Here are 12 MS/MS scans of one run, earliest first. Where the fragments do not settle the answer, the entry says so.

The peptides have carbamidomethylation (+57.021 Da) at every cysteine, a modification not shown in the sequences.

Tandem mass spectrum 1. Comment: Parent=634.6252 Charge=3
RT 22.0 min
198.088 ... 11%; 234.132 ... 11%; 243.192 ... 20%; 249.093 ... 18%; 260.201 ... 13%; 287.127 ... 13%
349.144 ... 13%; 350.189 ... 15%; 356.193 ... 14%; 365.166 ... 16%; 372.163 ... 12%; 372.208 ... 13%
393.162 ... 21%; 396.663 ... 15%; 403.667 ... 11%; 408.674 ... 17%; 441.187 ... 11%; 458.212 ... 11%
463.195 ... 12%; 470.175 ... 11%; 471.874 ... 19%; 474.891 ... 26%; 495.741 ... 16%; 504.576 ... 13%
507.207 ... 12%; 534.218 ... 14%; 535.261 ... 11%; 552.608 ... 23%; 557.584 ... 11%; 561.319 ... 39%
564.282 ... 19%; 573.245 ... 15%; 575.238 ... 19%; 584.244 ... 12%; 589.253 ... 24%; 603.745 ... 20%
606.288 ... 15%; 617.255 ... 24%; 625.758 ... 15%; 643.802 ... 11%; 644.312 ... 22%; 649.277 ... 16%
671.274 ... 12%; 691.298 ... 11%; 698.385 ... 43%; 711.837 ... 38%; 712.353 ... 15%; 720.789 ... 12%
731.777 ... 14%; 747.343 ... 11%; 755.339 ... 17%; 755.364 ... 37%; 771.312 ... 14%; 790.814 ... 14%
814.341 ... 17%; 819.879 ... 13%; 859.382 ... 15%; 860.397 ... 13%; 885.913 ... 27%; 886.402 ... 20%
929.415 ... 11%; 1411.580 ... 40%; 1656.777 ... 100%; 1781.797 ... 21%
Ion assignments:
* 1656.777 = y(14)
* 698.385 = y(6)
* 561.319 = y(5)
* 711.837 = y(12)++
* 755.364 = y(13)++
* 885.913 = y(15)++
* 617.255 = b(5)
* 589.253 = a(5)
* 393.162 = b(3)
* 365.166 = a(3)
* 606.288 = y(10)-NH3++
* 771.312 = b(13)++
* 260.201 = y(2)
* 819.879 = y(14)-H2O++
* 671.274 = b(11)++
Top hit: MNFSHGSHE[Methyl]YHGE[Methyl]TIK
Estimated probability: 55%
Could also be: none

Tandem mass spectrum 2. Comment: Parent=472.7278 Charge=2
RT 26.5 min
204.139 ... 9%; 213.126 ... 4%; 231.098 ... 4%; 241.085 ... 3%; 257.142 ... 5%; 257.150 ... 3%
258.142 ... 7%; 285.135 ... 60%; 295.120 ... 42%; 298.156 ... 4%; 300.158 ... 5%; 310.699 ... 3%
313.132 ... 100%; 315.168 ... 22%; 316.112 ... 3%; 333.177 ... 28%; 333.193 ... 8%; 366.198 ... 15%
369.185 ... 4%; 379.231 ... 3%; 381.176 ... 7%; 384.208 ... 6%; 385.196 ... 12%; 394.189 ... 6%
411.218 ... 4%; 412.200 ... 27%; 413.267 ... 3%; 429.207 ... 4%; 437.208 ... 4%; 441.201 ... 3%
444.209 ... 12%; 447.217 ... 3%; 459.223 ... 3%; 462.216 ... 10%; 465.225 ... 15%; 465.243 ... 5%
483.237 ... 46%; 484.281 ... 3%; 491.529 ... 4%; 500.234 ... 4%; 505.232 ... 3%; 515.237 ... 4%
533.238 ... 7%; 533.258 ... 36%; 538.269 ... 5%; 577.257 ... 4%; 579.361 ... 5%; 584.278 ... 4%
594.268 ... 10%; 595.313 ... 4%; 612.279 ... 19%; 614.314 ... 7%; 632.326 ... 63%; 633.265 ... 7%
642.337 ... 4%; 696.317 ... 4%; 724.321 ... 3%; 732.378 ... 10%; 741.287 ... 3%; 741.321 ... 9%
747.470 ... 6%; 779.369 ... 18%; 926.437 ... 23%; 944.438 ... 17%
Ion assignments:
* 313.132 = b(2)
* 632.326 = y(6)
* 285.135 = a(2)
* 483.237 = b(4)
* 295.120 = b(2)-H2O
* 533.258 = y(5)
* 333.177 = y(3)
* 412.200 = b(3)
* 315.168 = y(3)-H2O
* 612.279 = b(5)
* 465.225 = b(4)-H2O
* 444.209 = y(4)-H2O
* 385.196 = y(7)++
* 594.268 = b(5)-H2O
* 462.216 = y(4)
* 741.321 = b(6)
* 614.314 = y(6)-H2O
* 384.208 = a(3)
* 394.189 = b(3)-H2O
* 300.158 = internal VAE
* 316.112 = internal EEG
Top hit: [Formyl]-FHVAEEGK
Estimated probability: 90%
Could also be: none

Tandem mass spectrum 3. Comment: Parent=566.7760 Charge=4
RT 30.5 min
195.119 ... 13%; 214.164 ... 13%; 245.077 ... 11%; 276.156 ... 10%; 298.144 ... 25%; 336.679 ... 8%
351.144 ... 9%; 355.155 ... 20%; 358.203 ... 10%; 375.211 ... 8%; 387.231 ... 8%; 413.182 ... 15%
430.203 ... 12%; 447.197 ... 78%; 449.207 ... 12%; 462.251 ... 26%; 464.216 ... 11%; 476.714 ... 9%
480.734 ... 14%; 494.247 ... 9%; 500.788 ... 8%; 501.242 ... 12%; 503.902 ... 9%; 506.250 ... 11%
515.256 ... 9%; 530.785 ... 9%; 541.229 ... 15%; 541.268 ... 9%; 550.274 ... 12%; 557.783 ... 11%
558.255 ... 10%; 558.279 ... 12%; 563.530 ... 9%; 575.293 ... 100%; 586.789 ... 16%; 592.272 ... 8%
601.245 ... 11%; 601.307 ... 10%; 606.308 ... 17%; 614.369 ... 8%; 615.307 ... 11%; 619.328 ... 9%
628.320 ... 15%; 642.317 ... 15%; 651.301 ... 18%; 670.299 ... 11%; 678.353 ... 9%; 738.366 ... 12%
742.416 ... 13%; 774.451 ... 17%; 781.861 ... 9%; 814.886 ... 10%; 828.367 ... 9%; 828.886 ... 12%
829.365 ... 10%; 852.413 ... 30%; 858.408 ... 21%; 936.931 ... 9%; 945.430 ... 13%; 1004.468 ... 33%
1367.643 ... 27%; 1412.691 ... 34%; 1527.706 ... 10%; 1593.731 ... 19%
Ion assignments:
* 575.293 = b(4)
* 447.197 = b(3)
* 1412.691 = b(12)
* 852.413 = y(8)
* 462.251 = y(4)
* 858.408 = b(7)
* 642.317 = b(11)++
* 945.430 = b(17)++
* 558.279 = b(9)++
* 738.366 = y(6)
* 276.156 = y(2)
* 358.203 = y(3)-NH3
* 936.931 = b(17)-NH3++
* 336.679 = b(5)++
Top hit: [Formyl]-RFDKPADEKPAEGGEFSVEK
Estimated probability: 85%
Could also be: none

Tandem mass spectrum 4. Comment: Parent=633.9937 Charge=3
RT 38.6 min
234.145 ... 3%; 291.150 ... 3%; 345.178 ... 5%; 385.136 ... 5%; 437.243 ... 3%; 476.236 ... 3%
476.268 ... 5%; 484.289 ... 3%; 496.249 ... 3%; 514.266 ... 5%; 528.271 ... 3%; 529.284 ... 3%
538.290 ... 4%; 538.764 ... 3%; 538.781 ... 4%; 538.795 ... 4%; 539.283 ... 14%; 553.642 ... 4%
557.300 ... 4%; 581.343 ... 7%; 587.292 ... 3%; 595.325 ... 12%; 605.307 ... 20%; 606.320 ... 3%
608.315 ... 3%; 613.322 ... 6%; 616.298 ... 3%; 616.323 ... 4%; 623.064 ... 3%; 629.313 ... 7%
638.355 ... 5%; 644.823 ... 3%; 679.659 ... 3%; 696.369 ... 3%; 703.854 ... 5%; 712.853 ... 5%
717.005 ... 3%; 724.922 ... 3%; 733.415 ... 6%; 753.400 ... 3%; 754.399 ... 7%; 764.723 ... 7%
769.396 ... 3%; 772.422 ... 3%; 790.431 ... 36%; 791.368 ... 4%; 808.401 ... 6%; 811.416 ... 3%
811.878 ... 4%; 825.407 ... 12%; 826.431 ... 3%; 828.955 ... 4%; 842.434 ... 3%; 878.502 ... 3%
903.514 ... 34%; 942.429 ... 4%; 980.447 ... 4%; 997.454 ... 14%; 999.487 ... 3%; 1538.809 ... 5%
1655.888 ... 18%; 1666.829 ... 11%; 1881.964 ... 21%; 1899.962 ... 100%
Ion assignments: no assignments
Top hit: no reliable match

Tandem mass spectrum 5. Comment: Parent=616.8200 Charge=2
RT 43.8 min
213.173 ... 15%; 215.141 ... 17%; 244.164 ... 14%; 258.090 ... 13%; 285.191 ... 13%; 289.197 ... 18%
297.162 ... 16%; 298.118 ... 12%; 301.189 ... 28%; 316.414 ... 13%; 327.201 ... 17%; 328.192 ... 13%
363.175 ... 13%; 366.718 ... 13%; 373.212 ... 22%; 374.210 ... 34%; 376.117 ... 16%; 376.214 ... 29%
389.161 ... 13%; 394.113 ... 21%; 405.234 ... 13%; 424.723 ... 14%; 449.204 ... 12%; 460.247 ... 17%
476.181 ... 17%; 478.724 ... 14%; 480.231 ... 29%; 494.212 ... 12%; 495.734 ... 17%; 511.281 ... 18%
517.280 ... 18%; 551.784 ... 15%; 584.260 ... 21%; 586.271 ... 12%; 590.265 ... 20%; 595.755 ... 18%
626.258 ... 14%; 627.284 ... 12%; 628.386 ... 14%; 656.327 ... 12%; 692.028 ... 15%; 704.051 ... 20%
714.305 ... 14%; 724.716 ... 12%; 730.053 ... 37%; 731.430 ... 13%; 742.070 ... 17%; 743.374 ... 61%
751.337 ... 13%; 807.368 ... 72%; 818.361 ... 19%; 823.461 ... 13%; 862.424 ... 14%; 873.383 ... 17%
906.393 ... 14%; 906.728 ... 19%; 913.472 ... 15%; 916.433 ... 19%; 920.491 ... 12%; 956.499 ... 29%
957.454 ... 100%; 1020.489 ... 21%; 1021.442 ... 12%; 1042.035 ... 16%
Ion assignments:
* 807.368 = y(7)
* 743.374 = y(7)-CH4SO
* 301.189 = y(3)
* 1020.489 = y(9)
* 327.201 = b(3)
* 244.164 = y(2)
Top hit: IVNVDMM[Oxidation]LGPK
Estimated probability: 30%
Could also be: IVNVDM[Oxidation]MLGPK (prob. 30%)

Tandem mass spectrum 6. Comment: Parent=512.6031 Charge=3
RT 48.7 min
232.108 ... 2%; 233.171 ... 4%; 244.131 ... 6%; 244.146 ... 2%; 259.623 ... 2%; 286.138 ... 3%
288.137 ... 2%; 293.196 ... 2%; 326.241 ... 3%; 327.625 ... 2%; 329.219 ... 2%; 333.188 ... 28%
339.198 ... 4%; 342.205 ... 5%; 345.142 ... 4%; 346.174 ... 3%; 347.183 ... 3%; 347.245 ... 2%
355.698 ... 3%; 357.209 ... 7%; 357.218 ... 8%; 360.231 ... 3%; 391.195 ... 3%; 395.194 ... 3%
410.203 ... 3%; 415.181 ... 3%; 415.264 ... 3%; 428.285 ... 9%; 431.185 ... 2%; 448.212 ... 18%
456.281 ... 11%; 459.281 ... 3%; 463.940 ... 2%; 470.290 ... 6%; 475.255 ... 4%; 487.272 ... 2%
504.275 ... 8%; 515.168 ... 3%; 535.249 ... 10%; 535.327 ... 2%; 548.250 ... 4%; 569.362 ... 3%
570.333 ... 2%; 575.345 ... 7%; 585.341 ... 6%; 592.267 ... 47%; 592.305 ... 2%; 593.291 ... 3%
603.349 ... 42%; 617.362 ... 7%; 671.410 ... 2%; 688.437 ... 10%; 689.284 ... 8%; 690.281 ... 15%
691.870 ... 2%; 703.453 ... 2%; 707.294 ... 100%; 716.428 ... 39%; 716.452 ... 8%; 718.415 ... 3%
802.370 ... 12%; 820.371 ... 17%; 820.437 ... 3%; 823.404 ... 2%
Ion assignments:
* 707.294 = y(7)
* 592.267 = y(6)
* 603.349 = b(5)
* 716.428 = b(6)
* 333.188 = y(3)
* 448.212 = y(4)
* 820.371 = y(8)
* 690.281 = y(7)-NH3
* 802.370 = y(8)-H2O
* 456.281 = b(4)
* 535.249 = y(5)
* 688.437 = a(6)
* 428.285 = a(4)
* 689.284 = y(7)-H2O
* 357.209 = b(3)
* 585.341 = b(5)-H2O
* 345.142 = y(7)-H2O++
* 475.255 = internal D[Methyl]VVF
* 339.198 = b(3)-H2O
* 415.264 = b(7)++
* 286.138 = internal LDG
* 329.219 = a(3)
* 431.185 = y(4)-NH3
Top hit: KD[Methyl]VVFLLDGSDGTR
Estimated probability: 70%
Could also be: K[Methyl]DVVFLLDGSDGTR (prob. 20%)

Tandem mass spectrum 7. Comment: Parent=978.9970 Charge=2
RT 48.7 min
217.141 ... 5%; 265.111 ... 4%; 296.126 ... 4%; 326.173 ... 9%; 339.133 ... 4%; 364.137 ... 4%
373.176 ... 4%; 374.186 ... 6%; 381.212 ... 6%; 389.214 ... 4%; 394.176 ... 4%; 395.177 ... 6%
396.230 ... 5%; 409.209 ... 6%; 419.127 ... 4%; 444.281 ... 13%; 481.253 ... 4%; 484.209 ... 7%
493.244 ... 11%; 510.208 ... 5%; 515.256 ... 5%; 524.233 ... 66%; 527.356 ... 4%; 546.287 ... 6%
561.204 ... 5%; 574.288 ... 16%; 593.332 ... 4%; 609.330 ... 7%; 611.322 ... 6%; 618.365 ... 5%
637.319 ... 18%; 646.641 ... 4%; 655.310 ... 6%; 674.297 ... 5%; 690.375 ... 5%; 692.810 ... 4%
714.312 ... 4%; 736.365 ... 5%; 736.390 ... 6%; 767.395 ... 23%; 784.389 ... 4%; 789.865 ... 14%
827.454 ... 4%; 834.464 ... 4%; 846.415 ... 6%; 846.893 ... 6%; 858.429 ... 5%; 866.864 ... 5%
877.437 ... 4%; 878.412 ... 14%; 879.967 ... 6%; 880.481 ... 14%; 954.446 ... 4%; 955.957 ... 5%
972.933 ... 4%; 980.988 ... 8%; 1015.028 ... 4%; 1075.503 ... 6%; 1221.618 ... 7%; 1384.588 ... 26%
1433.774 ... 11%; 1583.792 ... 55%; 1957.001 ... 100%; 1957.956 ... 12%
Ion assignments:
* 1957.001 = precursor
* 524.233 = b(5)
* 637.319 = b(6)
* 444.281 = y(4)
* 1433.774 = y(13)
* 326.173 = internal PID
* 1221.618 = y(11)
* 879.967 = y(16)++
* 611.322 = y(11)++
* 409.209 = b(4)
* 736.390 = b(7)
* 381.212 = a(4)
* 877.437 = y(8)-H2O
* 296.126 = b(3)
Top hit: Q[Ammonia-loss]SPIDIVPTQAQHDPSLK
Estimated probability: 35%
Could also be: none

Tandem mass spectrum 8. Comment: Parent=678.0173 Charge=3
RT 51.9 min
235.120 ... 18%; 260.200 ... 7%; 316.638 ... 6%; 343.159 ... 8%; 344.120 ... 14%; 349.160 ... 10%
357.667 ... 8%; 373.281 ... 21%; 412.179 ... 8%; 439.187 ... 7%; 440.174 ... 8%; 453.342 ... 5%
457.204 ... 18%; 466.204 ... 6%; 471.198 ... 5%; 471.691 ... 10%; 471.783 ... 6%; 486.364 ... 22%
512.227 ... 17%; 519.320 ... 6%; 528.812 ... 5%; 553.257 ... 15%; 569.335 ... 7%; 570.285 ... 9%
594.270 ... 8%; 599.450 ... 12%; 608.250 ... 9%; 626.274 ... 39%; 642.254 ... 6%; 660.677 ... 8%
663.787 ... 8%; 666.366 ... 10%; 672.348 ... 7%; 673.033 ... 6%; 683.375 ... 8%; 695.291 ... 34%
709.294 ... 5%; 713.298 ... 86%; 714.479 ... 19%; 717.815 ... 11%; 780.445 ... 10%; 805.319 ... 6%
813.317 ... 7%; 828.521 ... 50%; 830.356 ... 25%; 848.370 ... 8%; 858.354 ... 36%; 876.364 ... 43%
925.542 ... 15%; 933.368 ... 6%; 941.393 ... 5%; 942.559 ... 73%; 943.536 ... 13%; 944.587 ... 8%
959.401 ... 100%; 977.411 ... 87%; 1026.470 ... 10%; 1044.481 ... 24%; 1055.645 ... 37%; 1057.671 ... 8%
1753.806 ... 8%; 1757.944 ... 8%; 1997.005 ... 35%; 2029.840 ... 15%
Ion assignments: no assignments
Top hit: unidentified

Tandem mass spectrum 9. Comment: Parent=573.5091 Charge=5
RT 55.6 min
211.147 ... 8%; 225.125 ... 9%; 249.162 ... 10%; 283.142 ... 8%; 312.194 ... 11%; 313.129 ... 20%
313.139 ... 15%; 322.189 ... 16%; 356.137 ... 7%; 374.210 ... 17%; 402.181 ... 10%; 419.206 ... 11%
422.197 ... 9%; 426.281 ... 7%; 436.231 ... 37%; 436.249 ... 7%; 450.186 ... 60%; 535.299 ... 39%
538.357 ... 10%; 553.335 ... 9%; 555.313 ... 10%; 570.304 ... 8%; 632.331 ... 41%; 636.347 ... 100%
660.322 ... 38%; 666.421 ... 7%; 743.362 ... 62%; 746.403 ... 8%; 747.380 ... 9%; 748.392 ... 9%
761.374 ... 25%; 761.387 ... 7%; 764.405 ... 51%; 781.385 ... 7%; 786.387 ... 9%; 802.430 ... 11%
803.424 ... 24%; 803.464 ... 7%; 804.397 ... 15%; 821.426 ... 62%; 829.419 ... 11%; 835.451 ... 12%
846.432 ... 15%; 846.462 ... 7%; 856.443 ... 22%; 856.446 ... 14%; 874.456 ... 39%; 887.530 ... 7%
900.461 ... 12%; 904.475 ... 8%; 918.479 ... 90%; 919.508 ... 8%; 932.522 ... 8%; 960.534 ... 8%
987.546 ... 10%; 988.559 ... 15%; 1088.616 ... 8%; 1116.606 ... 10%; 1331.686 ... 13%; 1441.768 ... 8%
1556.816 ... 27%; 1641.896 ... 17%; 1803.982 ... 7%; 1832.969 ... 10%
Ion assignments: no assignments
Top hit: unidentified

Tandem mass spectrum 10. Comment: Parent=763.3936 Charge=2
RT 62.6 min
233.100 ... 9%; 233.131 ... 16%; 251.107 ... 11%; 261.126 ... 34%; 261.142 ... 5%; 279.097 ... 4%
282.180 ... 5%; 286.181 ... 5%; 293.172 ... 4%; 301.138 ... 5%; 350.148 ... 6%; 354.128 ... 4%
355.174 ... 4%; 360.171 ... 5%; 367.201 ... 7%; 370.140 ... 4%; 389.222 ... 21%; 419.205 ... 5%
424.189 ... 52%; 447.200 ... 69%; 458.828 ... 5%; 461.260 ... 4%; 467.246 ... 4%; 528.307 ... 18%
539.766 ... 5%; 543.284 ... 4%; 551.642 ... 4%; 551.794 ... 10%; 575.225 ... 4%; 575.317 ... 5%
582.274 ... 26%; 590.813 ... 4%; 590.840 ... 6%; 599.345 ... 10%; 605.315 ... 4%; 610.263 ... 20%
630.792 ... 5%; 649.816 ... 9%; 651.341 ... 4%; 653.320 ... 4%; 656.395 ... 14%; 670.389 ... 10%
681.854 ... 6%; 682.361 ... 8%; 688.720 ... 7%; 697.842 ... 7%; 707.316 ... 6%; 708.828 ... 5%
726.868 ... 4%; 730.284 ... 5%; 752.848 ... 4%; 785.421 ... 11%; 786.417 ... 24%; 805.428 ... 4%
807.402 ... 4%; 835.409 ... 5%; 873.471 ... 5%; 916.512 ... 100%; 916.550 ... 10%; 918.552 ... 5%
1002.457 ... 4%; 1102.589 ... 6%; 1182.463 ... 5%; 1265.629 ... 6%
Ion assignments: no assignments
Top hit: unassigned

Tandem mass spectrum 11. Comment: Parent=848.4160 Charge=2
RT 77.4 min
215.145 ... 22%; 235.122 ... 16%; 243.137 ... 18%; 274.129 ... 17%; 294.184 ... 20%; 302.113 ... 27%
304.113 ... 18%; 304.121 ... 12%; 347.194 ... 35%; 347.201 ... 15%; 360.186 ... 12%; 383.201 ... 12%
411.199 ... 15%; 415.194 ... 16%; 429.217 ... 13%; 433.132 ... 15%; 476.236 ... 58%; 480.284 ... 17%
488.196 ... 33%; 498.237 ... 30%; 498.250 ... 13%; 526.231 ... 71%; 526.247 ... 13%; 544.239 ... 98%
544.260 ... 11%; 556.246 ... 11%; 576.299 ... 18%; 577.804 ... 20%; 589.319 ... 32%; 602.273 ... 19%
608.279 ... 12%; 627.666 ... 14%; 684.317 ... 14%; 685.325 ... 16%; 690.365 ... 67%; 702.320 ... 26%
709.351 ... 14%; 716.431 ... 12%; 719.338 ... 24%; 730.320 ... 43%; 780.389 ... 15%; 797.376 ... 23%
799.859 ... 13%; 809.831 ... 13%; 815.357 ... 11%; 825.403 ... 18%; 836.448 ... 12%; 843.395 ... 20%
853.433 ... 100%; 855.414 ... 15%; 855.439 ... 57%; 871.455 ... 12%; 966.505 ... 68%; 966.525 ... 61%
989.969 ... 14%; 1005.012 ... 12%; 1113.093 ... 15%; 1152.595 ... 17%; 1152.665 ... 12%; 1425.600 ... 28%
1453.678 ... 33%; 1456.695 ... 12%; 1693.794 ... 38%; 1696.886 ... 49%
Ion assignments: no assignments
Top hit: not identified

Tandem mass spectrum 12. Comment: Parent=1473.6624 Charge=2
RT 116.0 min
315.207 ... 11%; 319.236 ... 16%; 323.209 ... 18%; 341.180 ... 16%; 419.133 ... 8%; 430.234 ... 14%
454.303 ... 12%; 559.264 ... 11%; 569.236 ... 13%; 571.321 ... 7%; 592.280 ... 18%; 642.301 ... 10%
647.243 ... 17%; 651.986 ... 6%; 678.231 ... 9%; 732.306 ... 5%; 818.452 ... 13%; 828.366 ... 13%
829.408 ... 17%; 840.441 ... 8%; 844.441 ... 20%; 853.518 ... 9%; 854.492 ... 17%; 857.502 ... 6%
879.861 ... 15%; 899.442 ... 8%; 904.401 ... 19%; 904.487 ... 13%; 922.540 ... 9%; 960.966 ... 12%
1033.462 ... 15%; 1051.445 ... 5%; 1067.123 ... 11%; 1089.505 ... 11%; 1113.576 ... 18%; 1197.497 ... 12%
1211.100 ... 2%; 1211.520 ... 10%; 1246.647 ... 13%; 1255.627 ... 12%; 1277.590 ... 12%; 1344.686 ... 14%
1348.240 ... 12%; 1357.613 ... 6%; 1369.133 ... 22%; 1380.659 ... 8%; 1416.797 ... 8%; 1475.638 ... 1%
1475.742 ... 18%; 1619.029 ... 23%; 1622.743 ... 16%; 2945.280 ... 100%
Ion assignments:
* 904.401 = y(8)
* 1113.576 = b(9)
* 1033.462 = y(9)-H2O
* 430.234 = y(4)
* 828.366 = y(15)-NH3++
* 1255.627 = b(10)-H2O
* 559.264 = y(5)
* 315.207 = y(3)
* 642.301 = y(6)-H2O
* 1051.445 = y(9)
Top hit: VIILNNWEMCANMFGTFEDTEDPAK selected as M+1
Estimated probability: 65%
Could also be: VIILN[Deamidated]NWEMCANMFGTFEDTEDPAK (prob. 10%); VIILNNWEMCAN[Deamidated]MFGTFEDTEDPAK (prob. 5%); VIILNN[Deamidated]WEMCANMFGTFEDTEDPAK (prob. 5%)

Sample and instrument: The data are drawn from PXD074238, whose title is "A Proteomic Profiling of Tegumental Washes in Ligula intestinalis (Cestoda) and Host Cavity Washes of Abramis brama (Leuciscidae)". Experimental condition: extract: PBS wash with protease inhibitors. Enzymatic digestion was performed using trypsin. Data acquired on timsTOF Pro.